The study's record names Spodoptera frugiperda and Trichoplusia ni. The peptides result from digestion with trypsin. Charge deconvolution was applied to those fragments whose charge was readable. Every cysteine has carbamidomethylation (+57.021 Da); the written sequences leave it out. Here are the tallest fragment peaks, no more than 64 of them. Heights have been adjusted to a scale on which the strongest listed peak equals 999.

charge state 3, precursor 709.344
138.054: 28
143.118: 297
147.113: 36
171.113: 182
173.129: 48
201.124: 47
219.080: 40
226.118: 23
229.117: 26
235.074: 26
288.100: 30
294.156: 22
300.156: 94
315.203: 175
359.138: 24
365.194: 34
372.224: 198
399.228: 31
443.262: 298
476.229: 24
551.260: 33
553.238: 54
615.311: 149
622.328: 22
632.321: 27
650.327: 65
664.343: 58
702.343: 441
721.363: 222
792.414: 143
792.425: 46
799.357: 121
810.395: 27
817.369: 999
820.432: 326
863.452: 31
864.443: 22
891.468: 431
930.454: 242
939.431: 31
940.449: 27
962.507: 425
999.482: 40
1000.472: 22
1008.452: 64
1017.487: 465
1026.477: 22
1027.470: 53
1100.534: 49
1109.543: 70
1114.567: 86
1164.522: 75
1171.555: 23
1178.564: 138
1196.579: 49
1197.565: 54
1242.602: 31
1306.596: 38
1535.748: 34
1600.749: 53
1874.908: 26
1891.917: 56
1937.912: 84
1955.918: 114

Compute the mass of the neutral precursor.
That works out to 2125.010 Da: (m/z − 1.00728) × 3.

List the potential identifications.
AVEVQHGVAAM[Oxidation]SLDSGDAGPAK (very strong, 99%)

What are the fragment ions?
143.12 a2; 147.11 y1; 171.11 b2; 201.12 y2-17; 219.08 int. AM[Oxidation]; 226.12 int. AGP; 229.12 int. VE; 235.07 int. M[Oxidation]S; 294.16 int. HGV; 300.16 b3; 315.20 y3; 365.19 int. VQH; 372.22 y4; 399.23 b4; 443.26 y5; 615.31 y7; 664.34 b6; 702.34 y8; 721.36 b7; 799.36 y9-18; 817.37 y9; 820.43 b8; 891.47 b9; 930.45 y10; 962.51 b10; 999.48 y11-18; 1017.49 y11; 1109.54 b11; 1164.52 y12; 1171.56 y13-64; 1178.56 b12-18; 1196.58 b12; 1242.60 y14-64; 1306.60 y14; 1535.75 y17-64; 1891.92 y20-64; 1937.91 y20-18; 1955.92 y20

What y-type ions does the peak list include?
y1, y3, y4, y5, y7, y8, y9, y10, y11, y12, y14 and y20.